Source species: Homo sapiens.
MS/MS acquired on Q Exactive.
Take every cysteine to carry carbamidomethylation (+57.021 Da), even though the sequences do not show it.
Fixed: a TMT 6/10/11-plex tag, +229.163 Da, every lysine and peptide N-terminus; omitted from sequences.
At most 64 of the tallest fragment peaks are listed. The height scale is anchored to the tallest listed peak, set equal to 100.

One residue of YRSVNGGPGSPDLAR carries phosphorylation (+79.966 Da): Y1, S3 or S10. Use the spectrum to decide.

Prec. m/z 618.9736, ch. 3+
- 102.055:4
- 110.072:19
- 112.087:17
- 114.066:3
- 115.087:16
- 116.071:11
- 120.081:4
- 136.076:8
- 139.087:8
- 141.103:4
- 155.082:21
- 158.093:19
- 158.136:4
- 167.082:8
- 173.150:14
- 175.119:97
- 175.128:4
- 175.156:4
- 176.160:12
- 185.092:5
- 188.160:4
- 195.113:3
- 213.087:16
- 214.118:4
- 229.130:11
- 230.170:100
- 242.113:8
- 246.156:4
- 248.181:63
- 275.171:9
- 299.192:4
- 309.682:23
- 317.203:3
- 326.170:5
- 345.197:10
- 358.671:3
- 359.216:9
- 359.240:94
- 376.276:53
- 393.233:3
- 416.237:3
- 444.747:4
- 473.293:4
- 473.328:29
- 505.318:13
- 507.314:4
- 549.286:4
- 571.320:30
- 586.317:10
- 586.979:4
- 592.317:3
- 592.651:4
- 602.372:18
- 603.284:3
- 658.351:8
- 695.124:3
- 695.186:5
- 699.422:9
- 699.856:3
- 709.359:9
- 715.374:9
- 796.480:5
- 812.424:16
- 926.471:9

The peptide is YRS(+79.97)VNGGPGSPDLAR; the site is S3. Localization to S3 is in line with b2(2+) at 275.171 and b1 at 393.233; localization to Y1 is not. The site that agrees with y7 at 715.374, y8 at 812.424 and y10 at 926.471 is S3 and not S10.

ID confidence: 99%
Marked peaks: 175.119 y1, 246.156 y2, 359.240 y3, 571.320 y5, 658.351 y6, 715.374 y7, 812.424 y8, 926.471 y10, 393.233 b1, 275.171 b2(2+), 358.671 b3(2+), 158.093 y1-17, 229.130 y2-17, 309.682 b3-98(2+), 359.216 b4-98(2+), 416.237 b5-98(2+), 444.747 b6-98(2+), 699.856 b12-98(2+), 586.317 parent-98(3+), 155.082 internal-GP, 167.082 internal-SP-18, 185.092 internal-SP, 213.087 internal-PD, 214.118 internal-VN, 242.113 internal-PGS, 326.170 internal-PDL, 112.087 imm R-17, 136.076 imm Y, 230.170 whole tag